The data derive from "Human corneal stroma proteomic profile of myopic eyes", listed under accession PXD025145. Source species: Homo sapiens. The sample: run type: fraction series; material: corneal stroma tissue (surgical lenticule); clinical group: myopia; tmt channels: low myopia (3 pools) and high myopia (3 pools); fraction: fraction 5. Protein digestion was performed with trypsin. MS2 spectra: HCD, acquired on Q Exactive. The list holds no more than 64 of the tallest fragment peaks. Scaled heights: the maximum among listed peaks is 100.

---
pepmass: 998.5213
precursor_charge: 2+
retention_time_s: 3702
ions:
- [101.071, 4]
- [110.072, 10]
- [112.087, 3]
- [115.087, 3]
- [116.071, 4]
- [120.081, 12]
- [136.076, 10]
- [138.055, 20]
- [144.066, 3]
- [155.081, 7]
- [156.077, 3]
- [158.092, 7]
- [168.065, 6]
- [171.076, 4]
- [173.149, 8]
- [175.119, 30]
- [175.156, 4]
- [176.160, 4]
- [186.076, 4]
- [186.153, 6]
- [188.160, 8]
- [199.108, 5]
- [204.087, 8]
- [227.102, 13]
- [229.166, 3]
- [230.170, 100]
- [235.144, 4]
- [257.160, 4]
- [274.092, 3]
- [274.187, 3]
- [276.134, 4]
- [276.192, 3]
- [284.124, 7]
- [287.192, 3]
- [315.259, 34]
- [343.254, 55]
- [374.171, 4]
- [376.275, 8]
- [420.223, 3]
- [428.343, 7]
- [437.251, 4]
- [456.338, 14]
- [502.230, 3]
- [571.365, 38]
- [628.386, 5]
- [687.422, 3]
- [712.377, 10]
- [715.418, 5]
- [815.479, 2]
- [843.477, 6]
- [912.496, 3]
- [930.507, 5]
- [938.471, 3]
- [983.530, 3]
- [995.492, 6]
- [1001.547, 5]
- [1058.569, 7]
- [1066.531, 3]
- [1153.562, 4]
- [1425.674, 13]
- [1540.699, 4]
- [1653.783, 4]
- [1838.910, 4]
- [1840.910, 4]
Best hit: (tmt)-LIDGSQSAGPEFQYVR
Confidence: confident, 99%
Other contenders: n/a
PTMs: a TMT 6/10/11-plex tag on the N-terminus | Formula: C86[13C]4H139N22[15N]O28 | Monoisotopic mass: 1995.0264 Da | Matched intensity: 78% | Bond coverage: 13 of 15 | From protein: Collagen alpha-3(VI) chain (COL6A3, P12111) | Residues: 1237-1252 | Protein's organism: Homo sapiens | Precursor neutral mass: 1995.028 Da | Order taken from the database: P10-E11, F12-Q13
Assigned peaks:
101.071 imm(Q)
112.087 imm(R-NH3)
120.081 imm(F)
136.076 imm(Y)
155.081 internal GP
158.092 y1-NH3
175.119 y1
199.108 internal PE-CO
227.102 internal PE
230.170 tag ion
257.160 y2-NH3
274.187 y2
276.134 internal FQ
284.124 internal GPE
315.259 a1
343.254 b1
374.171 internal PEF
420.223 y3-NH3
428.343 a2
437.251 y3
456.338 b2
502.230 internal PEFQ
571.365 b3
628.386 b4
687.422 a5
712.377 y5
715.418 b5
815.479 a6
843.477 b6
912.496 b7-H2O
930.507 b7
938.471 y7
983.530 b8-H2O
995.492 y8
1001.547 b8
1058.569 b9
1066.531 y9
1153.562 y10
1425.674 y13
1540.699 y14
1653.783 y15